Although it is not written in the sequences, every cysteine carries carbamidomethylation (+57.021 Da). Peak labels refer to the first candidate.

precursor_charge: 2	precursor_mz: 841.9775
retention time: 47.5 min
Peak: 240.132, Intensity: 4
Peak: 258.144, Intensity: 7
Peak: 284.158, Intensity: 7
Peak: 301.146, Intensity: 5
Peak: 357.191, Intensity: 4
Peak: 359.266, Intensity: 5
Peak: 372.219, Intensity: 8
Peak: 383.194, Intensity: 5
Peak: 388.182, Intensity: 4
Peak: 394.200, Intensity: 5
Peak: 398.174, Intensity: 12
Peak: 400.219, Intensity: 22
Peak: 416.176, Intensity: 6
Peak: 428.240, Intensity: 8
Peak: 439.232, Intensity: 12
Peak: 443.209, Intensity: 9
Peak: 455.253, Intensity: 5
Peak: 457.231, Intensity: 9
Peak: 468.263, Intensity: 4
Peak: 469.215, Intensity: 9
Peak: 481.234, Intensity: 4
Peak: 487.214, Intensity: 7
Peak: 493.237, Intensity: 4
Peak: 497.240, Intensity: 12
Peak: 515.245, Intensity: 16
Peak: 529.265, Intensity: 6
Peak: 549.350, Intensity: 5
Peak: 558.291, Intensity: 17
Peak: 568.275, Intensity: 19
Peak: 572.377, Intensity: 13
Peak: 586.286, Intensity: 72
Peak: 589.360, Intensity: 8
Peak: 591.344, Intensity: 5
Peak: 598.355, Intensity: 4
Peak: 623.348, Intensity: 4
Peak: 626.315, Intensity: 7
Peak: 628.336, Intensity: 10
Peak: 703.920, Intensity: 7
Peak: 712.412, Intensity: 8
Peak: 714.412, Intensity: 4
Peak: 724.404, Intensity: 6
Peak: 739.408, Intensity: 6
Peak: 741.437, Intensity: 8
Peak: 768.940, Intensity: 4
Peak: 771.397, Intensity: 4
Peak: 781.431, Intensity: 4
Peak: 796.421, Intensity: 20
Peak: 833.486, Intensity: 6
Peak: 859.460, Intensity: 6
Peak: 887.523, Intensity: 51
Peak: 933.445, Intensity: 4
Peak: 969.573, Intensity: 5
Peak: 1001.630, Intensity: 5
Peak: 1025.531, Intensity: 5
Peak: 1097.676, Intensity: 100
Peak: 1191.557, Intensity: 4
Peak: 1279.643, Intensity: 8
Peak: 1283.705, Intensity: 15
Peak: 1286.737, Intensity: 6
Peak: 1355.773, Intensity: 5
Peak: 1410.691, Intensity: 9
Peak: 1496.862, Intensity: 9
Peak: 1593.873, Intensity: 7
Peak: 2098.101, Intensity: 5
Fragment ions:
359.27  y3 +VIK
572.38  y5 +NV
887.52  y8 +PFA
1097.68  y10 +PI
549.35  y10^2
258.14  b3 +VAS
400.22  b5 +AA
586.29  b7 +GE
796.42  b9 +PI
240.13  b3-18
439.23  b6-18
568.28  b7-18
558.29  a7
Top hit: VASAAGEPIPFANVVIK
Confidence: 90%
Mods: none; Elemental formula: C78H127N19O22; Calculated monoisotopic mass: 1681.9403 Da; Bond coverage: 6 of 16; Source protein: SusC-like TonB-dependent receptor (Fjoh_2020, A5FIC3); Taxon: Flavobacterium johnsoniae; Neutral mass: 1681.940 Da; Residues the ladder does not order: V1-S3, G6-E7, P8-I9, P10-A12, N13-V14, V15-K17

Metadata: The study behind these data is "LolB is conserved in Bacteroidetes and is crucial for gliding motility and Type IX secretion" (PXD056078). Species: Flavobacterium johnsoniae. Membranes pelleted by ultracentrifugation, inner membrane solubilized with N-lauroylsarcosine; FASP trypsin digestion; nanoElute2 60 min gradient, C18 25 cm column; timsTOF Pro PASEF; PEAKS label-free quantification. The protease used was trypsin. Mass spectrometer: timsTOF Pro.